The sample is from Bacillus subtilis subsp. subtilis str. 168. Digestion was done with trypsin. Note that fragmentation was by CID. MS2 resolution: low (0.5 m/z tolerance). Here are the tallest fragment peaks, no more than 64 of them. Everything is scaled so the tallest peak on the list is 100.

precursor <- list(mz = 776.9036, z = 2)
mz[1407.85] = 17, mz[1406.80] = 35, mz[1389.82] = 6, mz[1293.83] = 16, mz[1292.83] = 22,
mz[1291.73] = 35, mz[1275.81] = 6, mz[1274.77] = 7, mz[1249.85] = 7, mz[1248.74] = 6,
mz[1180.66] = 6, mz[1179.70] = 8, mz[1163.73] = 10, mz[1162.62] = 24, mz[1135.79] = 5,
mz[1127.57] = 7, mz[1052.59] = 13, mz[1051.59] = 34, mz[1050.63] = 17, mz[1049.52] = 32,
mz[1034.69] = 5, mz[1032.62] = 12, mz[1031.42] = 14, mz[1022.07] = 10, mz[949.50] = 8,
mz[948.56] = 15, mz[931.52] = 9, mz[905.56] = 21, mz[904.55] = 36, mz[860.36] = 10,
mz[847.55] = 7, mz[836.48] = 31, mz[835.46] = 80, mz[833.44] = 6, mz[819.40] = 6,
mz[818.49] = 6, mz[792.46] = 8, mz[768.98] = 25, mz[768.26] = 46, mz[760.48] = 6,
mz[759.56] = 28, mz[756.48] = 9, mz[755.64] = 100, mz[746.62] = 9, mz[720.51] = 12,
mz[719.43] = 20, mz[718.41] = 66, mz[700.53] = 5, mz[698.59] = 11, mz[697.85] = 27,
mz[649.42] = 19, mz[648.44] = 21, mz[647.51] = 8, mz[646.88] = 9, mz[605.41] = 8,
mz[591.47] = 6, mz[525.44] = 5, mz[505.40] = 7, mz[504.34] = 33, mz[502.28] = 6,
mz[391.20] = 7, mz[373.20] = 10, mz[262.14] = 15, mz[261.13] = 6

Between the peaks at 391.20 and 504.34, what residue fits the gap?
The distance between the peaks is 113.14, which fits the residue mass of leucine or isoleucine (L/I), 113.08.

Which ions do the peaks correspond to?
262.14	y2 +DK
391.20	y3 +E
504.34	y4 +L
605.41	y5 +T
718.41	y6 +L
833.44	y7 +D
1127.57	y9 +MY
835.46	b6
948.56	b7 +L
1049.52	b8 +T
525.44	b8 2+
1162.62	b9 +L
1291.73	b10 +E
1406.80	b11 +D
373.20	y3-H2O
700.53	y6-H2O
818.49	b6-NH3
931.52	b7-NH3
1274.77	b10-NH3
1389.82	b11-NH3
768.26	p-H2O 2+
505.40	y4 isotope
719.43	y6 isotope
836.48	b6 isotope
949.50	b7 isotope
1050.63	b8 isotope
1163.73	b9 isotope
1275.81	b10-NH3 isotope
1292.83	b10 isotope
1407.85	b11 isotope

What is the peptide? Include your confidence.
[+43.0058]-ILRMYDLTLEDK
How sure: 85%
Alternative assignments: none in contention

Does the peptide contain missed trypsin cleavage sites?
Yes, 1; the enzyme did not cut after R3.

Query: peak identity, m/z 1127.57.
The ion observed at m/z 1127.57 is y9. It represents the last 9 residues (MYDLTLEDK), charge 1+.